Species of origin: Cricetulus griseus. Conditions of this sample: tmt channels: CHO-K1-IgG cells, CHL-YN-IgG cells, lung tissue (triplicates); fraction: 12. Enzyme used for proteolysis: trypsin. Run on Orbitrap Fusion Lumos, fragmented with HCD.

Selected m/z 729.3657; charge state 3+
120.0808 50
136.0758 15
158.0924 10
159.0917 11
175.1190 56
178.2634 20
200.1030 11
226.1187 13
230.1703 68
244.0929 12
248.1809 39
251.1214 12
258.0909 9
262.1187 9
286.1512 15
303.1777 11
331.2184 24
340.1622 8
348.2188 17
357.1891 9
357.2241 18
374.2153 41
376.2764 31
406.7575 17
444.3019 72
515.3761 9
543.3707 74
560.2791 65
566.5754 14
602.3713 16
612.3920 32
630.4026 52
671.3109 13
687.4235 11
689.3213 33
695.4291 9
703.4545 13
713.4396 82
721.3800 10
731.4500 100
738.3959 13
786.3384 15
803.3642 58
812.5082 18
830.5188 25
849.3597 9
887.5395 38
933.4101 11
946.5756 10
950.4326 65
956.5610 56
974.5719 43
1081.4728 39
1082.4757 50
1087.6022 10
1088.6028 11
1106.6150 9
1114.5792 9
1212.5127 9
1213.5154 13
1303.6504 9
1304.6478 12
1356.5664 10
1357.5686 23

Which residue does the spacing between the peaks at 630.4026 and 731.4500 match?
With a residue mass of 101.0477, threonine (T) matches the gap of 101.0474.

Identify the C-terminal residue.
The residue is arginine (R).

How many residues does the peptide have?
18 residues.

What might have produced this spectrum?
[TMT6plex]-TLVSTVGSMMFNEGEAQR
P(correct): 99%

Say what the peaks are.
- 731.4500: b5
- 713.4396: b5-18
- 543.3707: b3
- 444.3019: b2
- 230.1703: cleaved tag
- 950.4326: y8
- 560.2791: y5
- 803.3642: y7
- 175.1190: y1
- 956.5610: b8-18
- 630.4026: b4
- 1082.4757: y9 M+1
- 120.0808: imm(F)
- 974.5719: b8
- 374.2153: y3
- 1081.4728: y9
- 887.5395: b7
- 689.3213: y6
- 612.3920: b4-18
- 830.5188: b6
- 331.2184: b1
- 812.5082: b6-18
- 786.3384: y7-17
- 286.1512: y2-17
- 671.3109: y6-18
- 1213.5154: y10 M+1
- 703.4545: a5
- 244.0929: internal-NE
- 1088.6028: b9-18 M+1
- 933.4101: y8-17
- 200.1030: internal-AQ
- 303.1777: y2
- 1087.6022: b9-18
- 946.5756: a8
- 1356.5664: y12
- 158.0924: y1-17
- 262.1187: internal-FN
- 357.1891: y3-17
- 1212.5127: y10
- 515.3761: a3

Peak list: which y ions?
y1, y2, y3, y5, y6, y7, y8, y9, y10 and y12.